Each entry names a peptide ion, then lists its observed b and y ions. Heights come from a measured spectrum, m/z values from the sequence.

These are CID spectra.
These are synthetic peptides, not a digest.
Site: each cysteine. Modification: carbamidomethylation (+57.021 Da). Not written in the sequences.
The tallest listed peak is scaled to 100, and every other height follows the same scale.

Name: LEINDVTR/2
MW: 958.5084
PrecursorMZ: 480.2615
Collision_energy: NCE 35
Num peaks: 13
175.119 2 y1
243.134 54 b2
276.167 8 y2
356.218 7 b3
359.198 6 y6 2+
375.235 7 y3
470.261 3 b4
490.262 9 y4
585.288 3 b5
604.305 34 y5
684.356 2 b6
717.389 100 y6
846.432 6 y7

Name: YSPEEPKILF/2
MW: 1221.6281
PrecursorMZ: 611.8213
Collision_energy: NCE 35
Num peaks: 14
251.103 4 b2
279.170 2 y2
472.740 1 b8 2+
477.198 1 b4
486.774 100 y8 2+
520.349 9 y4
529.282 8 b9 2+
530.290 17 y9 2+
617.402 3 y5
746.445 3 y6
944.472 3 b8
972.540 10 y8
1057.556 7 b9
1059.572 2 y9

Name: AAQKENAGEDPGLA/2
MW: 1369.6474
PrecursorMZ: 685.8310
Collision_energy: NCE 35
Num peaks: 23
260.160 1 y3
271.140 2 b3
357.213 55 y4
399.235 4 b4
472.240 39 y5
528.278 7 b5
556.254 4 b11 2+
584.765 17 b12 2+
601.283 5 y6
614.794 22 y12 2+
641.307 100 b13 2+
642.321 68 b6
650.312 7 y13 2+
658.304 32 y7
713.358 28 b7
729.341 10 y8
770.379 6 b8
843.384 8 y9
899.422 61 b9
972.427 6 y10
1014.449 100 b10
1100.522 5 y11
1168.523 4 b12

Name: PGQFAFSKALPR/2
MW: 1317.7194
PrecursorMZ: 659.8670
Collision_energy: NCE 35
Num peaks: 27
272.172 22 y2
283.140 30 b3
385.256 22 y3
409.748 4 y7 2+
430.208 13 b4
432.224 2 b8 2+
445.266 3 y8 2+
456.293 52 y4
467.743 1 b9 2+
501.246 16 b5
518.801 8 y9 2+
524.285 2 b10 2+
582.830 23 y10 2+
584.388 26 y5
611.341 36 y11 2+
648.314 9 b6
671.420 57 y6
735.346 6 b7
818.488 100 y7
863.441 17 b8
889.525 81 y8
934.478 14 b9
1036.594 47 y9
1047.562 35 b10
1144.615 4 b11
1164.652 2 y10
1221.674 4 y11

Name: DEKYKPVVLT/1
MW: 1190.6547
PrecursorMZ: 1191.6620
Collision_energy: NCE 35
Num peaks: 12
373.172 3 b3
528.339 5 y5
536.235 29 b4
656.434 9 y6
664.330 18 b5
761.383 1 b6
819.497 6 y7
860.451 16 b7
947.592 9 y8
959.520 52 b8
1072.604 100 b9
1076.635 22 y9

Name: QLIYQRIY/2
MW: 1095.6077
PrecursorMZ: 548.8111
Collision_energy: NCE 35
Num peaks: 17
182.081 52 y1
242.150 26 b2
295.165 4 y2
355.234 24 b3
371.698 2 y5 2+
401.732 14 b6 2+
428.240 19 y6 2+
451.266 2 y3
458.274 100 b7 2+
484.782 4 y7 2+
518.297 5 b4
579.325 1 y4
742.388 55 y5
802.457 10 b6
855.472 55 y6
915.541 32 b7
968.556 1 y7

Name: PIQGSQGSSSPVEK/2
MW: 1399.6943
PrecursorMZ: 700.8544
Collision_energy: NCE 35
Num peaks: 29
211.144 6 b2
276.155 9 y2
339.203 28 b3
367.190 1 y7 2+
375.224 2 y3
396.224 4 b4
459.730 1 y9 2+
472.277 51 y4
483.256 7 b5
531.757 2 y11 2+
559.309 22 y5
595.786 72 y12 2+
611.315 20 b6
646.341 23 y6
652.328 15 y13 2+
668.336 13 b7
733.373 20 y7
755.368 5 b8
790.394 66 y8
842.400 8 b9
918.453 21 y9
929.432 13 b10
1005.485 25 y10
1026.485 2 b11
1062.506 100 y11
1125.553 9 b12
1190.565 54 y12
1254.596 12 b13
1303.649 2 y13

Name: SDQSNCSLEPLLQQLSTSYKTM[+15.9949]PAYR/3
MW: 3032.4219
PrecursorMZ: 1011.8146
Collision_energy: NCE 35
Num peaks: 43
327.157 2 y5 2+
331.125 3 b3
418.157 3 b4
441.729 1 y7 2+
506.272 15 y4
523.260 2 y8 2+
532.200 5 b5
617.300 2 y10 2+
653.308 7 y5
660.816 6 y11 2+
692.230 10 b6
717.358 6 y12 2+
754.355 9 y6
779.262 2 b7
781.388 10 y13 2+
845.417 20 y14 2+
882.450 8 y7
892.346 11 b8
901.959 20 y15 2+
958.501 10 y16 2+
1021.389 3 b9
1045.514 5 y8
1071.549 100 y18 2+
1118.442 1 b10
1128.091 9 y19 2+
1132.546 6 y9
1140.544 10 b20 2+
1171.607 82 y20 2+
1191.068 3 b21 2+
1231.526 3 b11
1233.593 5 y10
1251.622 48 y21 2+
1264.586 2 b22 2+
1308.643 26 y22 2+
1320.625 10 y11
1344.610 7 b12
1348.631 3 b24 2+
1352.159 37 y23 2+
1416.189 2 y24 2+
1430.162 2 b25 2+
1433.709 1 y12
1472.669 3 b13
1473.702 2 y25 2+

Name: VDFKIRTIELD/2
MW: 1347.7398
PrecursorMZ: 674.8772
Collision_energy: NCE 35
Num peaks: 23
215.103 3 b2
247.129 3 y2
362.171 2 b3
376.171 2 y3
380.229 1 b6 2+
430.753 1 b7 2+
487.295 9 b8 2+
490.266 3 b4
494.295 4 y8 2+
551.816 21 b9 2+
567.830 100 y9 2+
590.303 2 y5
603.350 6 b5
608.358 33 b10 2+
625.343 9 y10 2+
746.404 19 y6
759.451 9 b6
859.488 30 y7
860.499 12 b7
973.583 14 b8
987.583 6 y8
1102.625 9 b9
1134.652 3 y9

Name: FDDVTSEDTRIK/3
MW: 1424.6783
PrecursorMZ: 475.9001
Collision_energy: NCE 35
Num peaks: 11
259.176 2 y4 2+
263.103 10 b2
378.130 4 b3
381.211 1 y6 2+
424.727 5 y7 2+
517.346 2 y4
524.785 12 y9 2+
582.299 100 y10 2+
632.373 2 y5
640.294 56 b11 2+
761.415 2 y6

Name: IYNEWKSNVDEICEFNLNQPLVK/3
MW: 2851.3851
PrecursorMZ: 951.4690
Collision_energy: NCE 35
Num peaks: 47
359.265 1 y3
391.198 1 b3
456.318 49 y4
518.248 1 b8 2+
520.240 3 b4
567.783 7 b9 2+
584.377 9 y5
601.332 1 y10 2+
625.296 1 b10 2+
681.348 10 y11 2+
689.817 4 b11 2+
698.420 30 y6
706.320 5 b5
737.890 4 y12 2+
746.359 8 b12 2+
802.411 2 y13 2+
811.504 15 y7
826.375 8 b13 2+
834.414 6 b6
859.925 5 y14 2+
890.896 12 b14 2+
909.459 5 y15 2+
921.446 6 b7
925.547 29 y8
964.430 3 b15 2+
1009.996 1 y17 2+
1021.452 14 b16 2+
1035.489 2 b8
1072.615 11 y9
1074.044 10 y18 2+
1077.994 32 b17 2+
1134.558 13 b9
1167.083 3 y19 2+
1199.044 100 b19 2+
1201.658 14 y10
1231.605 2 y20 2+
1247.571 2 b20 2+
1249.585 6 b10
1288.626 4 y21 2+
1304.113 7 b21 2+
1353.647 76 b22 2+
1361.688 10 y11
1378.627 6 b11
1474.772 2 y12
1491.711 11 b12
1651.742 1 b13
1780.785 2 b14

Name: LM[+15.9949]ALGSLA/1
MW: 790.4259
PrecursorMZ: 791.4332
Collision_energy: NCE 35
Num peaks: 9
261.127 2 b2
332.164 8 b3
445.248 12 b4
460.277 8 y5
502.269 8 b5
531.314 16 y6
589.301 23 b6
678.349 1 y7
702.385 100 b7

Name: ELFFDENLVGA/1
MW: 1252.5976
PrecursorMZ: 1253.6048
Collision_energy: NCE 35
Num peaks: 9
602.314 1 y6
652.298 3 b5
781.340 3 b6
864.410 3 y8
895.383 3 b7
1008.467 36 b8
1011.478 3 y9
1107.536 100 b9
1164.557 13 b10

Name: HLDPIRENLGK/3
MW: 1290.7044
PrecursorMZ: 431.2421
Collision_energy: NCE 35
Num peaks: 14
147.113 2 y1
183.592 2 b3 2+
204.134 1 y2
251.150 6 b2
366.177 26 b3
415.248 2 y7 2+
463.775 100 y8 2+
488.254 4 b8 2+
521.288 8 y9 2+
544.796 3 b9 2+
573.307 12 b10 2+
576.314 2 b5
577.830 12 y10 2+
732.415 2 b6